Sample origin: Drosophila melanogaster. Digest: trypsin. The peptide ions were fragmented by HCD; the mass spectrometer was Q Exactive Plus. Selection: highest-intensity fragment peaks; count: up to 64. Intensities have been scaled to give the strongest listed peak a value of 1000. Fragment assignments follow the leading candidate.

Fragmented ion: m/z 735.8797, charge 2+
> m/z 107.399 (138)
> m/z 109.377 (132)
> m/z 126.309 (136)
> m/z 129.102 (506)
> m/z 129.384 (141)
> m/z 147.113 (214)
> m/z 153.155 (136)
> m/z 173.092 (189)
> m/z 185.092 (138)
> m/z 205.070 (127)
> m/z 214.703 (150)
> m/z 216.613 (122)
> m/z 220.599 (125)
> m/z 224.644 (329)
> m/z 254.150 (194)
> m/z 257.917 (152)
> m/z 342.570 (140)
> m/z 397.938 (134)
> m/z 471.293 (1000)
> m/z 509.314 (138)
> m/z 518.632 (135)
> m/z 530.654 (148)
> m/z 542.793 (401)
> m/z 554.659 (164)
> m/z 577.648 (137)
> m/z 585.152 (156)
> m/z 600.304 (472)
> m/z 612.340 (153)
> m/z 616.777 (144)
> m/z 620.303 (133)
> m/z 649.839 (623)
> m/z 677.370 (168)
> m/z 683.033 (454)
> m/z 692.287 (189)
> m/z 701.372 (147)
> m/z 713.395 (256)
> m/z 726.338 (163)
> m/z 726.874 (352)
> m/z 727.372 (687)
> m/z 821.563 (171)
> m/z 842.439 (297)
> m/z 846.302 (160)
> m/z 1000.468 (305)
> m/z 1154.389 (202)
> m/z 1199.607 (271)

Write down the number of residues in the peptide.
13 amino acid residues.

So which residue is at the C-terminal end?
The residue is lysine (K).

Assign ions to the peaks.
m/z 471.293: y4
m/z 727.372: p-17^2
m/z 649.839: y11^2
m/z 129.102: y1-18
m/z 600.304: y10^2
m/z 542.793: y9^2
m/z 726.874: p-18^2
m/z 1000.468: b9
m/z 842.439: y7
m/z 1199.607: y10
m/z 713.395: y6
m/z 147.113: y1
m/z 254.150: b3-18
m/z 173.092: b2

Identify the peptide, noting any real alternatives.
ATVDNKENQPNLK
Confidence in the match: confident, 99%

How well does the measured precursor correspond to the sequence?
Calculated m/z 735.8810 implies an error of -1.7 ppm.

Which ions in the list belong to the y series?
y1, y4, y6, y7, y9, y10 and y11.

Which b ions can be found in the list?
b2 and b9.